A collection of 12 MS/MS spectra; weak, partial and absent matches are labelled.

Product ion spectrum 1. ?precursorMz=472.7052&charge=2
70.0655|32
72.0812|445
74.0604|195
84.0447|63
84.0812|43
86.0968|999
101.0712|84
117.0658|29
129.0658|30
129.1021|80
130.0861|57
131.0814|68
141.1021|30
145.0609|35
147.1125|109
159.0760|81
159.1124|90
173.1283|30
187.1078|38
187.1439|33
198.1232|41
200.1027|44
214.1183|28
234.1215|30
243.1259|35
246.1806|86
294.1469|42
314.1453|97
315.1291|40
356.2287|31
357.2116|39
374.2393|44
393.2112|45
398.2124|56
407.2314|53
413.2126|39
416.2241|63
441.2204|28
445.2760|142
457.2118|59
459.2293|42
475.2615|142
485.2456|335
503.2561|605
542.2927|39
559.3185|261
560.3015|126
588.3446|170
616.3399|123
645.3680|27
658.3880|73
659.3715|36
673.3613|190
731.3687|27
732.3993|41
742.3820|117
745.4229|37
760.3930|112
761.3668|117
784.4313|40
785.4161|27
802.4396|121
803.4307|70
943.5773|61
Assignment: TGDN[+0.9840]VYM[+15.9949]K (0.50)
Precursor neutral mass: 943.396 Da
Fragment ions: 147.1125 [y1] | 294.1469 [y2] | 457.2118 [y3] | 159.0760 [b2] | 129.1021 [y1-H2O] | 130.0861 [y1-NH3] | 393.2112 [y3-CH4SO] | 74.0604 [a1] | 131.0814 [a2] | 72.0812 [V immonium] | 84.0812 [K-NH3 immonium]

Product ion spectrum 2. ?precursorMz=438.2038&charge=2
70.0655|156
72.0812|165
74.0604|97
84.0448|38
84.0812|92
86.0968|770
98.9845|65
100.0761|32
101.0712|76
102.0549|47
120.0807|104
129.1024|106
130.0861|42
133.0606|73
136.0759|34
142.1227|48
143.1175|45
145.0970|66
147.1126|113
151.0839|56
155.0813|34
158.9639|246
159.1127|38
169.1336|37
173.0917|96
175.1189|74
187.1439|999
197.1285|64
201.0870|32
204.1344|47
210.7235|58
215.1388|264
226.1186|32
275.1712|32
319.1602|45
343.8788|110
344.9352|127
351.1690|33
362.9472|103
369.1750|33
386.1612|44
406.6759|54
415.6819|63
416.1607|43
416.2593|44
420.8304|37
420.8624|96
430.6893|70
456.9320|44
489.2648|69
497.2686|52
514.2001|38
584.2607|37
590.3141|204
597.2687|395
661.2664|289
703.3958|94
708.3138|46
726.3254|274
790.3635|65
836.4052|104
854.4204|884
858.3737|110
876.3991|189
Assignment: TIFM[+31.9898]GM[+15.9949]K (0.65)
Precursor neutral mass: 874.393 Da
Fragment ions: 147.1126 [y1] | 351.1690 [y3] | 514.2001 [y4] | 661.2664 [y5] | 215.1388 [b2] | 129.1024 [y1-H2O] | 130.0861 [y1-NH3] | 597.2687 [y5-CH4SO] | 197.1285 [b2-H2O] | 74.0604 [a1] | 187.1439 [a2] | 84.0812 [K-NH3 immonium] | 86.0968 [L/I immonium] | 120.0807 [F immonium]

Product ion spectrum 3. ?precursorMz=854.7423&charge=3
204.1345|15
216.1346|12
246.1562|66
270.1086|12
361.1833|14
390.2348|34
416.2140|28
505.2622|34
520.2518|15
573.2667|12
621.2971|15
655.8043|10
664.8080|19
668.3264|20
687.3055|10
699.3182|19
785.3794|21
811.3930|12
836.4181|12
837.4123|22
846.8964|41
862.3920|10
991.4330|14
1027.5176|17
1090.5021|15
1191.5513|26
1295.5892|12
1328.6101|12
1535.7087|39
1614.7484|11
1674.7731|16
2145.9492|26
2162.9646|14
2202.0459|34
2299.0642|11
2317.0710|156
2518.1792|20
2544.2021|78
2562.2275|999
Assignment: IASKPTVGGDRDNSDQIVNPDDAR plus a sodium ion in place of a proton (+21.982 Da), site not determined (0.40)
Precursor neutral mass: 2561.205 Da
Fragment ions: 246.1562 [y2] | 361.1833 [y3] | 573.2667 [y5] | 687.3055 [y6] | 1027.5176 [y9] | 1614.7484 [y14] | 2162.9646 [y20] | 1535.7087 [b15] | 2202.0459 [b21] | 2317.0710 [b22] | 505.2622 [y9-H2O++] | 2145.9492 [y20-NH3] | 2299.0642 [b22-H2O] | 2562.2275 [precursor]

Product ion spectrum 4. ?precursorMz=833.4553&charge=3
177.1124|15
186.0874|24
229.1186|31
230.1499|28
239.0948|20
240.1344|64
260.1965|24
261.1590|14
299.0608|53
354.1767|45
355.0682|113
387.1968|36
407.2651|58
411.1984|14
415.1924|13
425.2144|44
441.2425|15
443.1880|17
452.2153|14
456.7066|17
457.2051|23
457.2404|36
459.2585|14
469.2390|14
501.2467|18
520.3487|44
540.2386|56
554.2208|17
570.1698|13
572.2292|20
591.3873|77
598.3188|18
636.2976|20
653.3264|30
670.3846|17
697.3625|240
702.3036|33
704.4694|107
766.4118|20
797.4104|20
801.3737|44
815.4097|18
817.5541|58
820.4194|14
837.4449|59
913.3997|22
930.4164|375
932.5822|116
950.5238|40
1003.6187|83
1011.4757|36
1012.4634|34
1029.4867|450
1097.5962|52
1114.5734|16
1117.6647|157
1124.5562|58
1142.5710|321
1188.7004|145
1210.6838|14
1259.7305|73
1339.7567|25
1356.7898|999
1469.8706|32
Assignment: TKEN[+0.9840]GGNVEVIPAANADILALFLK (0.75) or TKENGGN[+0.9840]VEVIPAANADILALFLK (0.15)
Same sequence; the site is what is uncertain.
Source protein: ABC uptake transporter, substrate-binding protein (NVIE_024150, A0A060HND3)
Location: 184-207
Species: Nitrososphaera viennensis
Precursor neutral mass: 2497.344 Da
Fragment ions (top candidate): 260.1965 [y2] | 407.2651 [y3] | 520.3487 [y4] | 591.3873 [y5] | 704.4694 [y6] | 817.5541 [y7] | 932.5822 [y8] | 1003.6187 [y9] | 1117.6647 [y10] | 1188.7004 [y11] | 1259.7305 [y12] | 1356.7898 [y13] | 1469.8706 [y14] | 230.1499 [b2] | 702.3036 [b7] | 801.3737 [b8] | 930.4164 [b9] | 1029.4867 [b10] | 1142.5710 [b11] | 1339.7567 [y13-NH3] | 670.3846 [y13-NH3++] | 456.7066 [b9-H2O++] | 1011.4757 [b10-H2O] | 1012.4634 [b10-NH3] | 1124.5562 [b11-H2O] | 1114.5734 [a11] | 186.0874 [int AN] | 229.1186 [int VE] | 240.1344 [int PAA] | 261.1590 [int LF] | 354.1767 [int PAAN] | 425.2144 [int PAANA] | 540.2386 [int PAANAD]

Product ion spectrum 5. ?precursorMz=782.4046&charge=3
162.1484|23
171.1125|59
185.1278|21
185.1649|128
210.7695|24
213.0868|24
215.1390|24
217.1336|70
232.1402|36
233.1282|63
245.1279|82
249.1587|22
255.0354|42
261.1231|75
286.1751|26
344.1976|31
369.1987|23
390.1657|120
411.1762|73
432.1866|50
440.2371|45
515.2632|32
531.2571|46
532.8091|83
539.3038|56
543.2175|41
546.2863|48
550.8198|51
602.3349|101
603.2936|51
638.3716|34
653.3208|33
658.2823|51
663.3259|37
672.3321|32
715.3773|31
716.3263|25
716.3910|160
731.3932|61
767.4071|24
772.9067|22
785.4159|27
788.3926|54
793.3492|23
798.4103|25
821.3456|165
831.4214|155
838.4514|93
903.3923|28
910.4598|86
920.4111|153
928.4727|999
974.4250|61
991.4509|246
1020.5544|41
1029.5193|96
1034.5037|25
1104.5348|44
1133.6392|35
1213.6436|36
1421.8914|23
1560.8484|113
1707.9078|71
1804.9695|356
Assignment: LVPYEPGNYVALTPN[+0.9840]GIGNVEK (0.70)
Precursor neutral mass: 2344.192 Da
Fragment ions: 546.2863 [y5] | 716.3910 [y7] | 831.4214 [y8] | 928.4727 [y9] | 1029.5193 [y10] | 515.2632 [y10++] | 1213.6436 [y12] | 910.4598 [y9-H2O] | 185.1649 [a2] | 286.1751 [int ALT] | 390.1657 [int PYE] | 432.1866 [int PGNY] | 531.2571 [int PGNYV] | 658.2823 [int PYEPGN]

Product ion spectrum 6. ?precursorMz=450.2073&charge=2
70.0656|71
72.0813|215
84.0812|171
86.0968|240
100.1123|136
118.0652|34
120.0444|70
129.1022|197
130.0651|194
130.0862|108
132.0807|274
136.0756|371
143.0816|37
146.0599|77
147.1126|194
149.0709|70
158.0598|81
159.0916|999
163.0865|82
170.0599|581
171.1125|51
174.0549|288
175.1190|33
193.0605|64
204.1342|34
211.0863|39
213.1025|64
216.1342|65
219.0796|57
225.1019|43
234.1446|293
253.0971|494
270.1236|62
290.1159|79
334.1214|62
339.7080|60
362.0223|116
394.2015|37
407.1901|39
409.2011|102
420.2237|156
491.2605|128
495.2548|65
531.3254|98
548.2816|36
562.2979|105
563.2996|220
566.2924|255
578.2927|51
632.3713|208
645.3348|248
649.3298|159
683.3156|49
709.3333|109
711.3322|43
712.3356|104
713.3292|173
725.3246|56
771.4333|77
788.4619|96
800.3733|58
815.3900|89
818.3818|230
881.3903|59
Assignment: WM[+15.9949]AAW[+3.9949]SK (0.45)
Precursor neutral mass: 898.400 Da
Fragment ions: 147.1126 [y1] | 234.1446 [y2] | 495.2548 [y4] | 566.2924 [y5] | 713.3292 [y6] | 334.1214 [b2] | 129.1022 [y1-H2O] | 130.0862 [y1-NH3] | 216.1342 [y2-H2O] | 407.1901 [y3-NH3] | 548.2816 [y5-H2O] | 649.3298 [y6-CH4SO] | 270.1236 [b2-CH4SO] | 290.1159 [int M[+15.9949]AA] | 84.0812 [K-NH3 immonium] | 159.0916 [W immonium]

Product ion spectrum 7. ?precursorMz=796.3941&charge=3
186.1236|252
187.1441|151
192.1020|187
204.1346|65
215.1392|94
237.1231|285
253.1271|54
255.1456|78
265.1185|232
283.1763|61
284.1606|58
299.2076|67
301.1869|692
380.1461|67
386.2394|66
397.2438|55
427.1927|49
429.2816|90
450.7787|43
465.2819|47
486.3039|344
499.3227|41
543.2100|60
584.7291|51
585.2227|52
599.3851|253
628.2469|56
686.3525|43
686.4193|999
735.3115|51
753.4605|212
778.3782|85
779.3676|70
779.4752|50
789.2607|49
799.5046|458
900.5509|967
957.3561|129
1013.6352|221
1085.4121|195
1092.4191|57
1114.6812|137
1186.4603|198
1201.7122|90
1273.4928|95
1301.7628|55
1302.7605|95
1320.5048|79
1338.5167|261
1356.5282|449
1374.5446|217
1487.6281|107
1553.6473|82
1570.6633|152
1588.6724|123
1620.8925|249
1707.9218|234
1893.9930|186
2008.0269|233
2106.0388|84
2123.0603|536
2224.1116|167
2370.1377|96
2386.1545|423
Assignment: YTDNGESPAQTSTITISIGKPGK with a sodium ion in place of a proton (+21.982 Da); the site is not settled (0.90)
Source protein: Uncharacterized protein (NVIE_016740, A0A060HS03)
Location: 574-596
Species: Nitrososphaera viennensis
Precursor neutral mass: 2386.160 Da
Fragment ions: 204.1346 [y2] | 301.1869 [y3] | 429.2816 [y4] | 486.3039 [y5] | 599.3851 [y6] | 686.4193 [y7] | 799.5046 [y8] | 900.5509 [y9] | 450.7787 [y9++] | 1013.6352 [y10] | 1114.6812 [y11] | 1201.7122 [y12] | 1302.7605 [y13] | 1893.9930 [y19] | 2008.0269 [y20] | 2123.0603 [y21] | 2224.1116 [y22] | 265.1185 [b2] | 380.1461 [b3] | 789.2607 [b7] | 957.3561 [b9] | 1085.4121 [b10] | 1186.4603 [b11] | 1273.4928 [b12] | 1374.5446 [b13] | 1487.6281 [b14] | 1588.6724 [b15] | 186.1236 [y2-H2O] | 283.1763 [y3-H2O] | 284.1606 [y3-NH3] | 2106.0388 [y21-NH3] | 1356.5282 [b13-H2O] | 1570.6633 [b15-H2O] | 237.1231 [a2] | 187.1441 [int TI-CO] | 215.1392 [int TI] | 299.2076 [int IGK] | 386.2394 [int SIGK]

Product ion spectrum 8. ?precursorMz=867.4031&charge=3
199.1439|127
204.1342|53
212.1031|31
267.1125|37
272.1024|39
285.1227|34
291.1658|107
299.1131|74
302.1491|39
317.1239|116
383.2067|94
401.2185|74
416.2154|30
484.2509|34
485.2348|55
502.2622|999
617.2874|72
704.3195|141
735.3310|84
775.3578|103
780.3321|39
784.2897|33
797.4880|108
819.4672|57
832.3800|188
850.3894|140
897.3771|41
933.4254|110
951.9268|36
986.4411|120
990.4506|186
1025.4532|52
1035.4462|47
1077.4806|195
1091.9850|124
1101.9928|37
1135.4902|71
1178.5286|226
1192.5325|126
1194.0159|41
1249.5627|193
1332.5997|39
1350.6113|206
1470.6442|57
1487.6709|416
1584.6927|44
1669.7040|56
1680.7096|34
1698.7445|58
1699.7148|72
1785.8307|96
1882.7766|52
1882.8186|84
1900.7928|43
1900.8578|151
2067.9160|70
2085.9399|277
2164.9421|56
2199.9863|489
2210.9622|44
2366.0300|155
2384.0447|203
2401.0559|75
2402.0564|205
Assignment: VVW[+15.9949]NNADNAIHTATSGTGASDPNSGK (0.90)
Modified residues: oxidation on W3
Formula: C107H166N34O42
Precursor error: -0.9 ppm
Matched intensity: 76%
Source protein: Putative blue (Type 1) copper domain protein (NVIE_027550, A0A060HVG4)
Location: 102-127
Species: Nitrososphaera viennensis
Precursor neutral mass: 2599.187 Da
Fragment ions: 204.1342 [y2] | 291.1658 [y3] | 502.2622 [y5] | 617.2874 [y6] | 704.3195 [y7] | 775.3578 [y8] | 832.3800 [y9] | 933.4254 [y10] | 990.4506 [y11] | 1077.4806 [y12] | 1178.5286 [y13] | 1249.5627 [y14] | 1350.6113 [y15] | 1487.6709 [y16] | 1785.8307 [y19] | 1900.8578 [y20] | 2085.9399 [y22] | 2199.9863 [y23] | 2402.0564 [y24] | 199.1439 [b2] | 401.2185 [b3] | 484.2509 [y5-H2O] | 485.2348 [y5-NH3] | 1332.5997 [y15-H2O] | 1470.6442 [y16-NH3] | 735.3310 [y16-H2O++] | 2067.9160 [y22-H2O] | 1091.9850 [y23-NH3++] | 2384.0447 [y24-H2O] | 1192.5325 [y24-H2O++] | 383.2067 [b3-H2O] | 212.1031 [int PN] | 302.1491 [int VW[+15.9949]] | 317.1239 [int W[+15.9949]N]

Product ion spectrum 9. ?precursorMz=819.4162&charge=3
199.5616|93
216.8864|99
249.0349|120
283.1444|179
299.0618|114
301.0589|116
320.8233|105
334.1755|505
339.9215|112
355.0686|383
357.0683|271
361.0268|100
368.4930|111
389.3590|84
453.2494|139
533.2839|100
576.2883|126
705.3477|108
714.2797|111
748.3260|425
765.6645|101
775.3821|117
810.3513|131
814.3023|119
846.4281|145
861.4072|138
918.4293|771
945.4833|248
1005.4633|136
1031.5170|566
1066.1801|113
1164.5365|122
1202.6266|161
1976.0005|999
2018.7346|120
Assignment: IGYFPNINHAQAVIGLGN[-17.0265]GDFQK (0.20) or IGYFPNINHAQAVIGLGNGDFQ[-17.0265]K (0.15)
Same sequence; the site is what is uncertain.
Precursor neutral mass: 2455.227 Da
Fragment ions (top candidate): 748.3260 [y7] | 861.4072 [y8] | 918.4293 [y9] | 1031.5170 [y10] | 1976.0005 [y19] | 334.1755 [b3] | 576.2883 [int PNINH]

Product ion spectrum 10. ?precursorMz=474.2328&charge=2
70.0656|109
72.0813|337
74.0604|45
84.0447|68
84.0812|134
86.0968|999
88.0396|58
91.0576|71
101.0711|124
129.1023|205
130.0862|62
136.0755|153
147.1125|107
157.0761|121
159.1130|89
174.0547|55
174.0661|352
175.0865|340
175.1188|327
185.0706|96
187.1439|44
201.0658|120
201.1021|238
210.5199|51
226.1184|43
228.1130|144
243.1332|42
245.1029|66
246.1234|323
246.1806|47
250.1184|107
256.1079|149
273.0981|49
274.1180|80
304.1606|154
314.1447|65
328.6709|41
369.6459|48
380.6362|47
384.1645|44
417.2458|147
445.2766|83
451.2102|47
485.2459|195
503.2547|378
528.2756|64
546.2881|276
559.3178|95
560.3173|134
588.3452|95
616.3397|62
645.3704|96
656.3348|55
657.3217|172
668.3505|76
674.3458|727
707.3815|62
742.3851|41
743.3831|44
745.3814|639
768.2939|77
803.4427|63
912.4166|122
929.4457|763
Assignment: W[+15.9949]AQELER (0.90)
Modified residues: oxidation on W1
Formula: C41H62N12O14
Precursor error: +0.2 ppm
Matched intensity: 46%
Source protein: Uncharacterized protein (NVIE_004540, A0A060HGB8)
Location: 59-65
Species: Nitrososphaera viennensis
Precursor neutral mass: 946.451 Da
Fragment ions: 175.1188 [y1] | 304.1606 [y2] | 417.2458 [y3] | 546.2881 [y4] | 674.3458 [y5] | 745.3814 [y6] | 274.1180 [b2] | 528.2756 [y4-H2O] | 656.3348 [y5-H2O] | 657.3217 [y5-NH3] | 328.6709 [y5-H2O++] | 256.1079 [b2-H2O] | 384.1645 [b3-H2O] | 175.0865 [a1] | 246.1234 [a2] | 243.1332 [int EL] | 84.0447 [E-H2O immonium] | 86.0968 [L/I immonium] | 101.0711 [Q immonium]

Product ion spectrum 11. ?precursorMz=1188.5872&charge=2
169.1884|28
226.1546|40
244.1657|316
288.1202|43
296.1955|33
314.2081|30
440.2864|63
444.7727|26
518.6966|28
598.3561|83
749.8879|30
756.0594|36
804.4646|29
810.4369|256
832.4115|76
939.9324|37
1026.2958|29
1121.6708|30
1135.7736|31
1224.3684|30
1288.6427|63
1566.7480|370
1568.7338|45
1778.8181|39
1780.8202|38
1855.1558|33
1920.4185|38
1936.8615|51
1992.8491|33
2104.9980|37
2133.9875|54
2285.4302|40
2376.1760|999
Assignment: ISILAGAATQGAPDYDPDASPVPK and a sodium ion in place of a proton (+21.982 Da), position not fixed by the fragments (0.40)
Precursor neutral mass: 2375.160 Da
Fragment ions: 244.1657 [y2] | 440.2864 [y4] | 598.3561 [y6] | 810.4369 [y8] | 939.9324 [y19++] | 314.2081 [b3] | 1288.6427 [b14] | 1566.7480 [b16] | 1778.8181 [b18] | 226.1546 [y2-H2O] | 296.1955 [b3-H2O] | 2376.1760 [precursor]

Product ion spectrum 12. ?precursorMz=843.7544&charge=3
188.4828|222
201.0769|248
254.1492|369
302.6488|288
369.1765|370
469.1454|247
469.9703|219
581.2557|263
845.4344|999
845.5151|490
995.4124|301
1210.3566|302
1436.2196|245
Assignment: [+26.0157]-INDPDANNDPTLVNTFTASSAVVK (0.40)
Precursor neutral mass: 2528.241 Da
Fragment ions: 254.1492 [b2] | 369.1765 [b3] | 581.2557 [b5] | 995.4124 [b9]

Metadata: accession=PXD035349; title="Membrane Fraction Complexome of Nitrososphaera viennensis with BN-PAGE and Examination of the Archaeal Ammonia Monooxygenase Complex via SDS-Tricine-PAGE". The origin of the sample is Nitrososphaera viennensis EN76. The digestion used trypsin. The mass spectrometer used for acquisition was Q Exactive HF. Fragment peaks have been charge-reduced to 1+ wherever their charge could be determined.